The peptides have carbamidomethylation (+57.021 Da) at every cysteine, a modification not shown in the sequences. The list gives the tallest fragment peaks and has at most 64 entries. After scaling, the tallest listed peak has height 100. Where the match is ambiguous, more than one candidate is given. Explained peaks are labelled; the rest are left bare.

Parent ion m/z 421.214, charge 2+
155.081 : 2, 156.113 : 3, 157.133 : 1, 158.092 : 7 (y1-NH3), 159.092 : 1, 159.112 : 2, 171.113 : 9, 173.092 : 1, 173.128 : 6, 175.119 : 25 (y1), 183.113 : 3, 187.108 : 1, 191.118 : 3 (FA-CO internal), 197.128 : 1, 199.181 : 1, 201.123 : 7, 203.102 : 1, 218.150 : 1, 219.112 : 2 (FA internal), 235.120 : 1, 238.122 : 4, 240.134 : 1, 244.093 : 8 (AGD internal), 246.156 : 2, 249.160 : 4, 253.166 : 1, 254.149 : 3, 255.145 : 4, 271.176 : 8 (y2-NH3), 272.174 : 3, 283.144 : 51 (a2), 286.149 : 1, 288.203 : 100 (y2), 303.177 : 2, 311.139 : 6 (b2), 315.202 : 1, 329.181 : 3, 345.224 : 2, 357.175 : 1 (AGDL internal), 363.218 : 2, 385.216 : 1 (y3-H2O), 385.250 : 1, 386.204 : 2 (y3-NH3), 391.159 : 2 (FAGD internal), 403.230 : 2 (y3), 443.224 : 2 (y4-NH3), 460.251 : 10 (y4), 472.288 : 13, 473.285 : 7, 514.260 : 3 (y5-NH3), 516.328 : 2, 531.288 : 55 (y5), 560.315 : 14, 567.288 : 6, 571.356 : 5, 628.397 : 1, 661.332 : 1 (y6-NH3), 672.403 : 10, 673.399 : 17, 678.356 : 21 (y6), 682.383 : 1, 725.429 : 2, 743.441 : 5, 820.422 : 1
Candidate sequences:
* YFAGDLR [secure, 99%]
Modifications: none | Molecular formula: C39H56N10O11 | Calculated monoisotopic mass: 840.4130 Da | Matched intensity: 66% | Cleavages seen: 6 of 6 | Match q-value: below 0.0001 | Order not shown by the fragments: none

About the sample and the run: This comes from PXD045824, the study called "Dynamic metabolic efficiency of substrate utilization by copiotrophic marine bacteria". The study covers Alteromonas macleodii and Ruegeria pomeroyi DSS-3. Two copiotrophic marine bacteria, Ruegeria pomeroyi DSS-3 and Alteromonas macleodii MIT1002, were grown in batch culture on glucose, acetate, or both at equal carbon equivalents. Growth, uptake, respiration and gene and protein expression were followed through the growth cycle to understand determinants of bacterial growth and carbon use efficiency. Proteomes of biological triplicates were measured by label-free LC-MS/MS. Sample conditions: strain: DSS-3; material: cells; medium: glucose + acetate. Digestion: trypsin. Mass spectrometer used: Orbitrap Fusion.